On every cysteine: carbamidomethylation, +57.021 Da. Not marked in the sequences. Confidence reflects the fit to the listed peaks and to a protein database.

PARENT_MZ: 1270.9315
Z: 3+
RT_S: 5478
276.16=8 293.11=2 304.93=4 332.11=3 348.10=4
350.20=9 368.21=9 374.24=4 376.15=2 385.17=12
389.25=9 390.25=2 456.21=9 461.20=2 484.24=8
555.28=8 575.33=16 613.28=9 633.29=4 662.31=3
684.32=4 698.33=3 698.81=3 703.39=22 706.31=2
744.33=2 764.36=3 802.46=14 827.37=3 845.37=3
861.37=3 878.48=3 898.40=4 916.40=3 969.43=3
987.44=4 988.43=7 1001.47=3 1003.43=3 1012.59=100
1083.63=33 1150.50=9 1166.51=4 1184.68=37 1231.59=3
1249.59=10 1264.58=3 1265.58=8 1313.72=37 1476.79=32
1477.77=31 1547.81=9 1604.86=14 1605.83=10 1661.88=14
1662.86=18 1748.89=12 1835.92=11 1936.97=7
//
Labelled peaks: 276.16 y2 +TR, 389.25 y3 +L, 575.33 y4 +W, 703.39 y5 +Q, 802.46 y6 +V, 1012.59 y8 +PI, 1083.63 y9 +A, 1184.68 y10 +T, 1313.72 y11 +E, 1476.79 y12 +Y, 1547.81 y13 +A, 1604.86 y14 +G, 1661.88 y15 +G, 1748.89 y16 +S, 1835.92 y17 +S, 1936.97 y18 +T, 456.21 b5, 555.28 b6 +V, 684.32 b7 +E, 916.40 b9 +MT, 987.44 b10 +A, 1150.50 b11 +Y, 1249.59 b12 +V, 898.40 b9-H2O, 969.43 b10-H2O, 293.11 int. YE, 385.17 int. PSAE, 484.24 int. PSAEV, 613.28 int. PSAEVE
First choice: APSAEVEMTAYVM[Oxidation]MSM[Oxidation]LTSSGGAYETAPIVQWLTR
Estimated confidence: 0.45
Other possibilities: APSAEVEMTAYVM[Oxidation]M[Oxidation]SMLTSSGGAYETAPIVQWLTR - 0.40; APSAEVEMTAYVMM[Oxidation]SM[Oxidation]LTSSGGAYETAPIVQWLTR - 0.10
From protein: Alpha-2-macroglobulin (DPMN_107739, A0A9D4K7I7)

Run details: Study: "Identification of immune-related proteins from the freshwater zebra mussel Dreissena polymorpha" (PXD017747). Derived from Dreissena polymorpha. Proteins were cut into peptides with trypsin. Instrument of acquisition: Q Exactive HF.